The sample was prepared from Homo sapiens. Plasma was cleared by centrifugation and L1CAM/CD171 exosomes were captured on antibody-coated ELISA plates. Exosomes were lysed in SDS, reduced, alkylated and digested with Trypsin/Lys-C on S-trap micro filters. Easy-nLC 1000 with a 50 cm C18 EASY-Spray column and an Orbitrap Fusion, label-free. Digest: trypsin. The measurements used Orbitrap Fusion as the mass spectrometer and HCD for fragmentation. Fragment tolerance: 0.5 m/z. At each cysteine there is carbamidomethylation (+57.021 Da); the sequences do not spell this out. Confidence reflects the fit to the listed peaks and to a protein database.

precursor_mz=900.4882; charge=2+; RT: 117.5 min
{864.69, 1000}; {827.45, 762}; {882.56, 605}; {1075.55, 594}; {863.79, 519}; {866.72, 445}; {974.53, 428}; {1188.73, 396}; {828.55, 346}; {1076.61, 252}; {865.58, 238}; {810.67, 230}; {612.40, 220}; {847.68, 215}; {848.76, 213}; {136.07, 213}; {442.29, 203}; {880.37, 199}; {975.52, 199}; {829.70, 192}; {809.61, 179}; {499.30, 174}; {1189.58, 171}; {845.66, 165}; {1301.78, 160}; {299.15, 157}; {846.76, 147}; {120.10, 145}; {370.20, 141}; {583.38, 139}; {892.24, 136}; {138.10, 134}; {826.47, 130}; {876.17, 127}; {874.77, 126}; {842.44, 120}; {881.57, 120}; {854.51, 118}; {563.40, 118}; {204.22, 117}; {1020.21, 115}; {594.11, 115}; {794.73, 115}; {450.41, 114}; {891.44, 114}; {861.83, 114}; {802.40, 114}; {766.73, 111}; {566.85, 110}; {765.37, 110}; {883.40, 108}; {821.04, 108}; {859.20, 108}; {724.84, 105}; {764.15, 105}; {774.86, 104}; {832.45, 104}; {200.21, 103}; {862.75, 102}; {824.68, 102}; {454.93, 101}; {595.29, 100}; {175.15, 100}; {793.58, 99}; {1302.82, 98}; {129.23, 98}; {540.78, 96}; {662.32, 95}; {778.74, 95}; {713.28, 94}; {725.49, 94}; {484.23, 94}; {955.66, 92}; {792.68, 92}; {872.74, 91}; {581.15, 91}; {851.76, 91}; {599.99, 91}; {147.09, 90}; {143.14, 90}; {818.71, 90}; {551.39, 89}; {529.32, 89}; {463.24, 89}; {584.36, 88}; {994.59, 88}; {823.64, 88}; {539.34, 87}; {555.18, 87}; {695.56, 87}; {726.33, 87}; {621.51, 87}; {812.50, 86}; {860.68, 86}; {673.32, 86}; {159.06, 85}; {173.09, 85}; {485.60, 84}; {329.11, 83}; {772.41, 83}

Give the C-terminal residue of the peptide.
It is arginine (R).

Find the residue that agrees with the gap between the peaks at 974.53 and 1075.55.
The separation is 101.02, consistent with threonine (T) at residue mass 101.05.

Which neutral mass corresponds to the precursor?
1798.962 Da, from (m/z − 1.00728) × 2.

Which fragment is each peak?
y1 +R 175.15, y4 +PGL 442.29, y5 +S 529.32, y8 +PNS 827.45, y9 +F 974.53, y10 +T 1075.55, y11 +L 1188.73, y12 +L 1301.78, b3 +GIQ 299.15, b4 +A 370.20, b5 +E 499.30, b6 +L 612.40, b7 +L 725.49, b8 +T 826.47, b9-H2O 955.66, a2 143.14, precursor-H2O(2+) 891.44, Imm-F 120.10, y8 iso1 828.55, y9 iso1 975.52, y10 iso1 1076.61, y11 iso1 1189.58, y12 iso1 1302.82

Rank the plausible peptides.
  GIQAELLTFPNSSPGLR, probability 0.99